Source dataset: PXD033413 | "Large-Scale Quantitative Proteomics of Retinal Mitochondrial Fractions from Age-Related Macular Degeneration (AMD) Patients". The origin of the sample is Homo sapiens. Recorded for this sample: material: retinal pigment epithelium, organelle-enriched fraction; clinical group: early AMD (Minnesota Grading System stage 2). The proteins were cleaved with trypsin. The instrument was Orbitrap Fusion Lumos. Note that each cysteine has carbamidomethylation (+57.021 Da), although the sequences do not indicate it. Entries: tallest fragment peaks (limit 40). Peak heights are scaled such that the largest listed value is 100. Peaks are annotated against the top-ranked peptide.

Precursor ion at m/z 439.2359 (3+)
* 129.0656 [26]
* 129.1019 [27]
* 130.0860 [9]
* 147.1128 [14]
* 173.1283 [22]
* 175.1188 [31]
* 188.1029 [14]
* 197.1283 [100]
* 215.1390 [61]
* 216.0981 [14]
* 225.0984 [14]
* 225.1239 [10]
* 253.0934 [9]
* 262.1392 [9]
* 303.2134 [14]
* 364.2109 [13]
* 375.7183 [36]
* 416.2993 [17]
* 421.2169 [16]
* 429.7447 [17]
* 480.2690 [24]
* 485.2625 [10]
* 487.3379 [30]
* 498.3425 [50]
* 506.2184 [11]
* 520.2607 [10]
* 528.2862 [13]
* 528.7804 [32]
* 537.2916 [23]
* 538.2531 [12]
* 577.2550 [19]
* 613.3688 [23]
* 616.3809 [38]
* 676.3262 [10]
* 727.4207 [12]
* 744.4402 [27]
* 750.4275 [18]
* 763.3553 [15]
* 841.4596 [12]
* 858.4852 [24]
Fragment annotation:
175.1188,y1
303.2134,y2
416.2993,y3
487.3379,y4
616.3809,y5
744.4402,y6
858.4852,y7
429.7447,y7^2
480.2690,y8^2
537.2916,y9^2
364.2109,y6-NH3^2
841.4596,y7-NH3
528.2862,y9-H2O^2
528.7804,y9-NH3^2
225.1239,b2-H2O
215.1390,a2
188.1029,internal NT-CO
216.0981,internal NT
Assignment: EINTNQEALKR (confidence 99%)
Molecular formula: C54H94N18O20
Precursor error: -2.5 ppm
Intensity explained: 47%
Protein's organism: Homo sapiens